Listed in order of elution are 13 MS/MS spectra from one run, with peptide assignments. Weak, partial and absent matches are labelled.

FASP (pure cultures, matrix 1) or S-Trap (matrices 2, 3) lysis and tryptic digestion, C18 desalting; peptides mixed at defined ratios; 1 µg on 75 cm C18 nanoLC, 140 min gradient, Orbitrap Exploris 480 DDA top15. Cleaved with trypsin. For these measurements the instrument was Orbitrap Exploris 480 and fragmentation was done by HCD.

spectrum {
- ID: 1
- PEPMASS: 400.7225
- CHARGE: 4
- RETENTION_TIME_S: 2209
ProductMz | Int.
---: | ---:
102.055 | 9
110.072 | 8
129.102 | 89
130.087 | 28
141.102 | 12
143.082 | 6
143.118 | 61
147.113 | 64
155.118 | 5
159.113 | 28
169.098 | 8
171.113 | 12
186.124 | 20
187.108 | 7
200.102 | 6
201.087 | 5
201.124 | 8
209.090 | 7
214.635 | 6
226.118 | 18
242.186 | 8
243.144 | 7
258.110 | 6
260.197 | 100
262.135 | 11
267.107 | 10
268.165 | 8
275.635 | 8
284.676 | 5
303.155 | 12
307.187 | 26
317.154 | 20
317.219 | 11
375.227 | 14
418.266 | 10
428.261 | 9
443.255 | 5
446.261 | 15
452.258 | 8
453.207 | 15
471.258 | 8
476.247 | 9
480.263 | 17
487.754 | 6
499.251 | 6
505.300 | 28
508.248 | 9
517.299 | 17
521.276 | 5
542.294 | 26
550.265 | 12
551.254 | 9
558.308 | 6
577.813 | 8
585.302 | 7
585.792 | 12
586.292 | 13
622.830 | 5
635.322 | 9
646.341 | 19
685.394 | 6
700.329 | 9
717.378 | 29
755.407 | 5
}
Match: AVK[Carbamidomethyl]EGVNKAEAADIK
How sure: favoured
Precursor neutral mass: 1598.861 Da
Labelled peaks:
immonium E	102.055
y1-H2O+	129.102
y1-NH3+	130.087
int AA	143.082
a2+	143.118
y1+	147.113
b2+	171.113
int AE	201.087
y2-H2O+	242.186
int NK	243.144
int AAD	258.110
y2+	260.197
y3+	375.227
y4+	446.261
y9-H2O++	471.258
y9++	480.263
y5+	517.299
b5+	542.294
y11++	558.308
b11++	577.813
y12++	622.830
y6+	646.341
y7+	717.378
b7+	755.407

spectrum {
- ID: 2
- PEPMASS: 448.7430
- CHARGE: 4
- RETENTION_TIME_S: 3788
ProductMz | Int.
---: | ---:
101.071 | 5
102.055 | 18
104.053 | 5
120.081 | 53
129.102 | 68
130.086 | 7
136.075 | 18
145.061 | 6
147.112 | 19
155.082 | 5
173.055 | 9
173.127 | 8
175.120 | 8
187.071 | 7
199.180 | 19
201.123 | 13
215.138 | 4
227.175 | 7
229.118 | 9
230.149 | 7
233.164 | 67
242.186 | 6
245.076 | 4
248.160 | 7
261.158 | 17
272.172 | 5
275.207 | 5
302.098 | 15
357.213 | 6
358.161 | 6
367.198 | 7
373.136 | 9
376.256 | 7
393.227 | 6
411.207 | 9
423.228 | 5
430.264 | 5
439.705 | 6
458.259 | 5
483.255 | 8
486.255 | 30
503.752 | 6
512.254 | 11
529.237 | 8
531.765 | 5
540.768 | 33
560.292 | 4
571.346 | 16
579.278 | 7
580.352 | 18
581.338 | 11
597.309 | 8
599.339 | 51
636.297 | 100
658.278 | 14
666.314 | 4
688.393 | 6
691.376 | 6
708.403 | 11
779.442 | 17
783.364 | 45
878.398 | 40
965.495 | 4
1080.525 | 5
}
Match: KLDEILN[Deamidated]GEAQGFTKK
How sure: probable
Molecular formula: C79H130N20O27
Precursor neutral mass: 1790.943 Da
Labelled peaks:
immonium Q	101.071
immonium E	102.055
immonium F	120.081
y1-H2O+	129.102
y1-NH3+	130.086
y1+	147.112
b2+	242.186
y2+	275.207
int N[Deamidated]GE	302.098
b3+	357.213
int LDE	358.161
int N[Deamidated]GEA	373.136
y3+	376.256
a4+	458.259
y9++	483.255
b4+	486.255
y10-H2O++	531.765
y10++	540.768
a5+	571.346
y11++	597.309
b5+	599.339
y6-NH3+	691.376
y6+	708.403
y7+	779.442
y9+	965.495
y10+	1080.525

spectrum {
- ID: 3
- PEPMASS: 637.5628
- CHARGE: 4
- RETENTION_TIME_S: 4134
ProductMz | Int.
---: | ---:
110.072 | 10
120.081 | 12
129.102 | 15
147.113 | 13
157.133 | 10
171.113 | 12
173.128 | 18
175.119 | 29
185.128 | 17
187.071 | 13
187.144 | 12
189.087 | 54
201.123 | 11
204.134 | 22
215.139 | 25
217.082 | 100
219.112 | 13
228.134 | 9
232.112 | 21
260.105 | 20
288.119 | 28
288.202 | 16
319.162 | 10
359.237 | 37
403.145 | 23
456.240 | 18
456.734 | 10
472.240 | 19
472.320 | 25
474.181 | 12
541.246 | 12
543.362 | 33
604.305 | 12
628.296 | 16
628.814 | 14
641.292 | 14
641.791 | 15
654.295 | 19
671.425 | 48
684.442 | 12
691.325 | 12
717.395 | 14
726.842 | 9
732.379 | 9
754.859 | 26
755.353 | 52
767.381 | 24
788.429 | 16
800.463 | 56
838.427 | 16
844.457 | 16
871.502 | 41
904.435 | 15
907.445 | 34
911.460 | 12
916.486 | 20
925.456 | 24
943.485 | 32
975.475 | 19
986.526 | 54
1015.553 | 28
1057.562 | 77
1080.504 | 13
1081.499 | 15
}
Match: LVHGSC[Carbamidomethyl]LASIGAVSNPDHANIN[Deamidated]DGK
How sure: uncertain
Also possible: LVHGSC[Carbamidomethyl]LASIGAVSNPDHAN[Deamidated]INDGK (uncertain)
These differ only in where the modification sits.
Precursor neutral mass: 2546.222 Da
Labelled peaks (first sequence):
immonium H	110.072
y1-H2O+	129.102
y1+	147.113
y2+	204.134
y3+	319.162
y10++	541.246
y12++	641.791
b6+	654.295
y13++	691.325
y14++	726.842
y15++	755.353
b7+	767.381
b8+	838.427
b9-H2O+	907.445
b9+	925.456
y10+	1081.499

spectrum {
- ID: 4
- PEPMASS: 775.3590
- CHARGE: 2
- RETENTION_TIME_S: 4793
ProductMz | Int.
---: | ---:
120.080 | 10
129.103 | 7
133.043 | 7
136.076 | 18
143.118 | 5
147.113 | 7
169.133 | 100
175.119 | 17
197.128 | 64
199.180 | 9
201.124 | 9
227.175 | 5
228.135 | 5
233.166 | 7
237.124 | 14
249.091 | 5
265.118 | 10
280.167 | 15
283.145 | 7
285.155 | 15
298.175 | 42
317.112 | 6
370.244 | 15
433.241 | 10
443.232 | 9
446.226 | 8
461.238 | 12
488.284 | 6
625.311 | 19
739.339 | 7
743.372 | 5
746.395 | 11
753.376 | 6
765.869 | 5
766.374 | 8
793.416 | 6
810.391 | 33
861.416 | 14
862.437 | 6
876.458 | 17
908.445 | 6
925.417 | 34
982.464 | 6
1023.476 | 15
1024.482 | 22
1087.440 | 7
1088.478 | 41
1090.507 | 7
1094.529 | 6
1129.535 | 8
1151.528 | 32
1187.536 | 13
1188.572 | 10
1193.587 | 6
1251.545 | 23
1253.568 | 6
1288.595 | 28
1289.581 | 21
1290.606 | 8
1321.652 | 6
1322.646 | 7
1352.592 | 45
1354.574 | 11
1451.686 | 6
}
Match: IFC[Carbamidomethyl]FGN[Deamidated]GHGLPSDK
How sure: favoured
Precursor neutral mass: 1548.703 Da
Labelled peaks:
immonium F	120.080
y1-H2O+	129.103
immonium C(cam)	133.043
y1+	147.113
a2+	233.166
y4+	446.226
y10+	982.464
y11+	1129.535
b12+	1288.595
y12+	1289.581

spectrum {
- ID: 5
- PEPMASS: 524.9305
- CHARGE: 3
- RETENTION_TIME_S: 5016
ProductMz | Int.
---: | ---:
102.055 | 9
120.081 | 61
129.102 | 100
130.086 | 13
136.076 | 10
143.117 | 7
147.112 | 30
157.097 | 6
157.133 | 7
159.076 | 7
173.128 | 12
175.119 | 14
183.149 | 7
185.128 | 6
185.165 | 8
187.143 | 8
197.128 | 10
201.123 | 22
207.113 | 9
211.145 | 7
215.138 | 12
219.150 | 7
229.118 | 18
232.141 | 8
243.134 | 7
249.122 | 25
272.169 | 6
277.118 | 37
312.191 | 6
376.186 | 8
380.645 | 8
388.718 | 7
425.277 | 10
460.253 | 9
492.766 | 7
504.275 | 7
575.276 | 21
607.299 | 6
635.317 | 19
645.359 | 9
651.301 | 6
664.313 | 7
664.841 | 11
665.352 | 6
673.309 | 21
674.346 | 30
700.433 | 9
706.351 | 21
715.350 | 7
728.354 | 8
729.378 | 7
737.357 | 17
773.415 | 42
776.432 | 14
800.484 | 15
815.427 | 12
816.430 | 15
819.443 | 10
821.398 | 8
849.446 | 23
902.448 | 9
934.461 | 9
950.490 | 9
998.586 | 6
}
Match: VKDYTDLPEITLK plus a calcium ion in place of two protons (+37.947 Da), site not determined
How sure: probable
Precursor neutral mass: 1571.770 Da
Labelled peaks:
immonium E	102.055
y1-H2O+	129.102
y1-NH3+	130.086
immonium Y	136.076
y1+	147.112
b2-NH3+	211.145
b6++	380.645
b5+	607.299
y11-H2O++	664.313
y11++	673.309
y6+	700.433
y12-H2O++	728.354
y12++	737.357

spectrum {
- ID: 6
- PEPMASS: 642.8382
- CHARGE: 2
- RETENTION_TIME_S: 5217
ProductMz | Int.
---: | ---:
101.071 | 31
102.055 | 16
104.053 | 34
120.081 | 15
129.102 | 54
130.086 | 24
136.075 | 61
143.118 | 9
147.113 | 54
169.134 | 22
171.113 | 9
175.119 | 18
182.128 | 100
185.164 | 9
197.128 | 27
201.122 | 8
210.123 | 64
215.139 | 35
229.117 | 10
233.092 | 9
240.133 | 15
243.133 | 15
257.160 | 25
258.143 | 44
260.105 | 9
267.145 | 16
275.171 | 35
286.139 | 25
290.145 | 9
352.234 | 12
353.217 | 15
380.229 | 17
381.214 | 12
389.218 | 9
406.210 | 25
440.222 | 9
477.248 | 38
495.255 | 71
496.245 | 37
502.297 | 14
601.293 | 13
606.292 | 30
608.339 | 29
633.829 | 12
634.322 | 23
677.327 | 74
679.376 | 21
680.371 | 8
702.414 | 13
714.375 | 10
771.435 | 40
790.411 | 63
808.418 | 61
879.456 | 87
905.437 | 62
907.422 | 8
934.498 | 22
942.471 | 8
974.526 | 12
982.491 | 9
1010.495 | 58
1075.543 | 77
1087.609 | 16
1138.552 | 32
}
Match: no reliable match
Precursor neutral mass: 1283.662 Da

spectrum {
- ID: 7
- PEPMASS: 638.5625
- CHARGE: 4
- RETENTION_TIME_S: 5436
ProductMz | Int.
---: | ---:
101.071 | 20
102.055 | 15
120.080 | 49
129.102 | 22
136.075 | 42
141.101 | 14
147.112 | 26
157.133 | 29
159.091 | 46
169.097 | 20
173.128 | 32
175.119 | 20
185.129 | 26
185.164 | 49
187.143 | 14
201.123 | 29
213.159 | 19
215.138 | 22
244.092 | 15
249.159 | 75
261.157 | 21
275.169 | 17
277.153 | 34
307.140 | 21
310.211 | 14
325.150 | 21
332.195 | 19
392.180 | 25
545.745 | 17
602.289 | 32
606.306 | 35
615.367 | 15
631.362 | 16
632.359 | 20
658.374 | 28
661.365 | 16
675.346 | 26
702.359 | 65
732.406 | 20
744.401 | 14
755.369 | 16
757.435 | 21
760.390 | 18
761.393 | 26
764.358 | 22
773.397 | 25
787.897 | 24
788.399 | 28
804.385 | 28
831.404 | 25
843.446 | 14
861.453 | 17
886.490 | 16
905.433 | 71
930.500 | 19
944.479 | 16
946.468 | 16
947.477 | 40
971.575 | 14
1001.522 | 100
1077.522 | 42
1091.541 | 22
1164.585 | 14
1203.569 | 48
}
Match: C[Carbamidomethyl]AEAVVHHWIPASSVTEDWVQK picked at isotope +2
How sure: probable
Molecular formula: C114H169N31O34S
Precursor neutral mass: 2550.221 Da (M+2 peak)
Labelled peaks:
immonium Q	101.071
immonium E	102.055
y1-H2O+	129.102
y1+	147.112
immonium W	159.091
y2+	275.169
b9++	545.745
b10++	602.289
y5+	675.346
b14-H2O++	764.358
y20+++	773.397
y6+	804.385
y7+	905.433
y9+	1091.541
b10+	1203.569

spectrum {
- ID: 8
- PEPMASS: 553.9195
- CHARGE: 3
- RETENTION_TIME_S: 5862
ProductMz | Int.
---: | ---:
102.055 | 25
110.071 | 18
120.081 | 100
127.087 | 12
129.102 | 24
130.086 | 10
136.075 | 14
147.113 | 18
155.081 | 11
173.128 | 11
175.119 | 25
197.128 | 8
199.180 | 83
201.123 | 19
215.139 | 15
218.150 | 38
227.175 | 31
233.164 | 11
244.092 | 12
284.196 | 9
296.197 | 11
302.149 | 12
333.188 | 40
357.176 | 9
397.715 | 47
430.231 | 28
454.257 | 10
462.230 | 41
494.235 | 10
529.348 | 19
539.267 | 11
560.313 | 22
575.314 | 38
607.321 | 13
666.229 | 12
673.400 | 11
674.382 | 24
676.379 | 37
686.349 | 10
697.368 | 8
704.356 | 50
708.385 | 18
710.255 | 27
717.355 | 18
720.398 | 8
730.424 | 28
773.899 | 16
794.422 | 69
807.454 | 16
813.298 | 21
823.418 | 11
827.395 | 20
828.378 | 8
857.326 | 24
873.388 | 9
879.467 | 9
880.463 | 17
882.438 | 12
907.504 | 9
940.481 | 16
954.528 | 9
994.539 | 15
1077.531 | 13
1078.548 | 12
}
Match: SDGTPVEFVELEGTR with an aluminium ion in place of three protons (+23.958 Da); the site is not settled
How sure: probable
Precursor neutral mass: 1658.737 Da
Labelled peaks:
immonium E	102.055
immonium F	120.081
y1+	175.119
y3+	333.188
y4+	462.230
y5+	575.314
y6-H2O+	686.349
y6+	704.356
b7+	710.255
b8+	857.326

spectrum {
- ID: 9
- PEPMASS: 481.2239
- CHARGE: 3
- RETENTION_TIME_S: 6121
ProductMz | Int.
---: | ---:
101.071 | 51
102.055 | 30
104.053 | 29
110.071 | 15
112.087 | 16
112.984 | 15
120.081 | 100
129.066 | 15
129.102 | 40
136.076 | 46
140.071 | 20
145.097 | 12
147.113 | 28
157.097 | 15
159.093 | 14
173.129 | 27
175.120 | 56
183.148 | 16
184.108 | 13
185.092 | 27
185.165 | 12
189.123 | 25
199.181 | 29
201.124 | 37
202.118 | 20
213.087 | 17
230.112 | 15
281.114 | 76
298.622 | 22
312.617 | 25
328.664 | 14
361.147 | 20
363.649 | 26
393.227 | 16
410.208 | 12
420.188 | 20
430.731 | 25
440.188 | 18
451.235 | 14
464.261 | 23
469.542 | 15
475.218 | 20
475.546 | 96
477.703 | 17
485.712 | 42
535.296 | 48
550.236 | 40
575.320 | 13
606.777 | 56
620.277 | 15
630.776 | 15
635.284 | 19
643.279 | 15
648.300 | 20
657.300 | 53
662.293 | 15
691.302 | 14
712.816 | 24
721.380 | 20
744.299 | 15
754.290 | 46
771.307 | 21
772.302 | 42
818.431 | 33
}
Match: QTLENPWAAFAR plus a calcium ion in place of two protons (+37.947 Da), site not determined
How sure: probable
Precursor neutral mass: 1440.650 Da
Labelled peaks:
a1+	101.071
immonium R-NH3	112.087
immonium F	120.081
immonium W	159.093
y1+	175.120
a2+	202.118
b2-NH3+	213.087
b2+	230.112
y3+	393.227
y4+	464.261
parent-H2O+++	475.218
parent-NH3+++	475.546
y5+	535.296
y9++	550.236
y10++	606.777
y11-H2O++	648.300
y11++	657.300
y6+	721.380
y7+	818.431

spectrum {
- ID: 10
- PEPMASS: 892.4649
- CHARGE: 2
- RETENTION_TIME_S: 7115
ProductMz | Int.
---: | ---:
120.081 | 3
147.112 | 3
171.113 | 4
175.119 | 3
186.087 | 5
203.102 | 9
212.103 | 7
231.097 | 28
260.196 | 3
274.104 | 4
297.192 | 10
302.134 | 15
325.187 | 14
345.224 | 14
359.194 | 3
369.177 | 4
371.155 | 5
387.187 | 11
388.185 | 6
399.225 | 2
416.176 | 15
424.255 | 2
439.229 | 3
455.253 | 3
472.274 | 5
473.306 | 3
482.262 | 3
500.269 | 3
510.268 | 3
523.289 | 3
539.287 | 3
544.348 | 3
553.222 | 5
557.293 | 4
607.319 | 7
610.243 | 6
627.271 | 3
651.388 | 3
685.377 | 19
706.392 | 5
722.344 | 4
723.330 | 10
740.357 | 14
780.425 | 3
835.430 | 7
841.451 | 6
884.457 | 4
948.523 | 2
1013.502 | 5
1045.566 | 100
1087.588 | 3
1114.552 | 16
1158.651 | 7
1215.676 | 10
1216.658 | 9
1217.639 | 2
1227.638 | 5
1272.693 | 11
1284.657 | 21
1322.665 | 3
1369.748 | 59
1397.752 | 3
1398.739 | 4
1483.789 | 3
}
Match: IGTDLGLTN[Ammonia-loss]DWAANVIK
How sure: favoured
Precursor neutral mass: 1782.915 Da
Labelled peaks:
y1+	147.112
b2+	171.113
y2+	260.196
a4+	359.194
b4-H2O+	369.177
b4+	387.187
a5+	472.274
y4+	473.306
b5-H2O+	482.262
b5+	500.269
b6-H2O+	539.287
y5+	544.348
b6+	557.293
y9+	1013.502
y10+	1114.552
y11+	1227.638
y12+	1284.657
y13+	1397.752

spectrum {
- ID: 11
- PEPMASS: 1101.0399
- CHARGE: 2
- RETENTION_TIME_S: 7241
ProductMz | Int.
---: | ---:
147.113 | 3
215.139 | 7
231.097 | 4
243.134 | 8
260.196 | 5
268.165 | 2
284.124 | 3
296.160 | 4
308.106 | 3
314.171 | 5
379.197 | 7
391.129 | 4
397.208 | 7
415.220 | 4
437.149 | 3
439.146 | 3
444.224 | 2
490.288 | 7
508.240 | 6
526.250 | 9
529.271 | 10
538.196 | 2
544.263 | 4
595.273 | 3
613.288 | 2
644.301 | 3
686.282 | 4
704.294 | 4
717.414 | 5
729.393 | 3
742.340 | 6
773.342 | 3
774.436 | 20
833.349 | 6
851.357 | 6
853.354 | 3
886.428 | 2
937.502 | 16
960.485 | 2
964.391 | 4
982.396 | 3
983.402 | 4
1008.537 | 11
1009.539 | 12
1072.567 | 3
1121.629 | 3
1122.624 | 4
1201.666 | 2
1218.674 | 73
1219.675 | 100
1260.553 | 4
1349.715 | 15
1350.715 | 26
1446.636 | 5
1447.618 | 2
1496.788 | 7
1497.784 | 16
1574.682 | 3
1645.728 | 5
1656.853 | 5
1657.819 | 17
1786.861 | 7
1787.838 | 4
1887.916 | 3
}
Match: ELATEC[Carbamidomethyl]FMPLAYGGGITELK picked at isotope +1
How sure: secure
Molecular formula: C98H154N22O31S2
Precursor neutral mass: 2200.065 Da (M+1 peak)
Labelled peaks:
y1+	147.113
a2+	215.139
int TE	231.097
b2+	243.134
y2+	260.196
b3-H2O+	296.160
int C[Carbamidomethyl]F	308.106
b3+	314.171
int TEC[Carbamidomethyl]	391.129
b4-H2O+	397.208
b4+	415.220
int EC[Carbamidomethyl]F	437.149
int C[Carbamidomethyl]FM	439.146
y4+	490.288
b5-H2O+	526.250
int TEC[Carbamidomethyl]F	538.196
b5+	544.263
b6-H2O+	686.282
b6+	704.294
y7+	717.414
y8+	774.436
b7-H2O+	833.349
b7+	851.357
y9+	937.502
b8-H2O+	964.391
b8+	982.396
b8+ iso1	983.402
y10+	1008.537
y10+ iso1	1009.539
y11+	1121.629
y11+ iso1	1122.624
y12+	1218.674
y12+ iso1	1219.675
y13+	1349.715
y13+ iso1	1350.715
y14+	1496.788
y14+ iso1	1497.784

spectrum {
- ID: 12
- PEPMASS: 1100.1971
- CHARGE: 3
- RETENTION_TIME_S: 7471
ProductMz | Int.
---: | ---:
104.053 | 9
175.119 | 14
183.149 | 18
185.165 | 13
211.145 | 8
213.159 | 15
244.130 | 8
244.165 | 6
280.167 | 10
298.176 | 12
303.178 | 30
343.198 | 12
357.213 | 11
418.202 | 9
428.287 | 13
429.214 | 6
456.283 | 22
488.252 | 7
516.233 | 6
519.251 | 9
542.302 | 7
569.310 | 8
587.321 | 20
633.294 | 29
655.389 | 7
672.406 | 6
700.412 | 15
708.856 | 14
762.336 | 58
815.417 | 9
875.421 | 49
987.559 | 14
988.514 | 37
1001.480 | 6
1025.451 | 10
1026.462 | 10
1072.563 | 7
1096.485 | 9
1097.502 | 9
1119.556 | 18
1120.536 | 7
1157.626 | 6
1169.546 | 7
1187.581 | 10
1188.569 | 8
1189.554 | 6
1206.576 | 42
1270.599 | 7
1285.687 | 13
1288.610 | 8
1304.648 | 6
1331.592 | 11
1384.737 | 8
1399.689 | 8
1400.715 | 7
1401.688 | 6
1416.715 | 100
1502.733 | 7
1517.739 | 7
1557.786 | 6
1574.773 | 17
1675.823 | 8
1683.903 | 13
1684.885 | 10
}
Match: VLSGVMLDADGETMTTTGTPISMLIENTDQR picked at isotope +2
How sure: secure
Molecular formula: C136H230N36O52S3
Precursor neutral mass: 3297.569 Da (M+2 peak)
Labelled peaks:
immonium M	104.053
y1+	175.119
int PI-CO	183.149
a2+	185.165
int PI	211.145
b2+	213.159
int SGV	244.130
int PIS-H2O	280.167
int PIS	298.176
y2+	303.178
b4+	357.213
y3+	418.202
a5+	428.287
y7-H2O++	429.214
b5+	456.283
y4+	519.251
int PISML	542.302
b6-H2O+	569.310
b6+	587.321
y5+	633.294
a7+	672.406
b7+	700.412
y12++	708.856
y6+	762.336
b8+	815.417
y7+	875.421
y8+	988.514
b10+	1001.480
y9+	1119.556
b12-H2O+	1169.546
b12+	1187.581
y10-H2O+	1188.569
y10-NH3+	1189.554
y10+	1206.576
b13-H2O+	1270.599
b13+	1288.610
y12-NH3+	1399.689
y12+	1416.715
y13+	1517.739
y14-NH3+	1557.786
y14+	1574.773
y15+	1675.823

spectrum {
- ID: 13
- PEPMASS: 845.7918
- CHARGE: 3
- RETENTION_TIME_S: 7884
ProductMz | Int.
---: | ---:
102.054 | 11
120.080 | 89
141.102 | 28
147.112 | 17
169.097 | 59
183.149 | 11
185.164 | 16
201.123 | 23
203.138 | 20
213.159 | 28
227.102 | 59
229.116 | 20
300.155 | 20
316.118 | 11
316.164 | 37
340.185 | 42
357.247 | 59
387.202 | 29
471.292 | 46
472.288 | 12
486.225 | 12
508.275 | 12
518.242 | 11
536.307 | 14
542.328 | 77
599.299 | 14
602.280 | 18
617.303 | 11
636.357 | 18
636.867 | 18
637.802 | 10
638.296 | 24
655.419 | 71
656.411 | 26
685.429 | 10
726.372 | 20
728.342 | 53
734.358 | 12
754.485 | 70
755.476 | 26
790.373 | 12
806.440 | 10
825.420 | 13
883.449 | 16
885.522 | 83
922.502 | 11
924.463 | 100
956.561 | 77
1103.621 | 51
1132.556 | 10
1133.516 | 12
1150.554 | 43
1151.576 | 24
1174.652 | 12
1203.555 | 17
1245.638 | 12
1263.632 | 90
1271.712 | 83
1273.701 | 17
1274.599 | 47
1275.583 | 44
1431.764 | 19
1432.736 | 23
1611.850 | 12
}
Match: GIGEELEPVPELPAFAMVLANPLK picked at isotope +1
How sure: secure
Molecular formula: C117H188N26O34S
Precursor neutral mass: 2534.354 Da (M+1 peak)
Labelled peaks:
immonium E	102.054
immonium F	120.080
int PA-CO	141.102
y1+	147.112
int PA	169.097
int VL-CO	185.164
int VL	213.159
int EP	227.102
int IGE	300.155
int PAF	316.164
int LEP	340.185
y3+	357.247
int PAFA	387.202
y4+	471.292
b5+	486.225
int PELPA	508.275
int PAFAM	518.242
int PVPEL	536.307
y5+	542.328
b6+	599.299
y12++	636.357
y6+	655.419
b7+	728.342
y7+	754.485
y8+	885.522
b9+	924.463
y9+	956.561
y10+	1103.621
b11-H2O+	1132.556
b11+	1150.554
y11+	1174.652
b12-H2O+	1245.638
b12+	1263.632
y12+	1271.712